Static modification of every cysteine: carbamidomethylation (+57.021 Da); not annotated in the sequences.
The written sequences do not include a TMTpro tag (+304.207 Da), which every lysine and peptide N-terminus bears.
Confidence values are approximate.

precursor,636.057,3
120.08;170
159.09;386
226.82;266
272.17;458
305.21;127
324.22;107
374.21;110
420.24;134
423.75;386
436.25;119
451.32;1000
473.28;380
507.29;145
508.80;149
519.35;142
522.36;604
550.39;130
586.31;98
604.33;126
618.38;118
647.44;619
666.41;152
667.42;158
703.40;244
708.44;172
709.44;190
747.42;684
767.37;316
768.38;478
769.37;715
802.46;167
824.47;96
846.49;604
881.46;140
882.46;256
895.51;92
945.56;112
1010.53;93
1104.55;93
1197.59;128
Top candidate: ELAEVVAAATPVK, confident
Modified residues: only the fixed ones
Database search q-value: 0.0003
Residues whose order the peaks leave open: E1-A3, A7-T10
Peak identities: {"intact tag": 305.21, "y3^2+": 324.22, "y1": 451.32, "a2": 519.35, "y2": 550.39, "b3": 618.38, "y3": 647.44, "b4": 747.42, "b5": 846.49, "b6": 945.56}

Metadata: Protease: trypsin. Acquired on Orbitrap Fusion Lumos.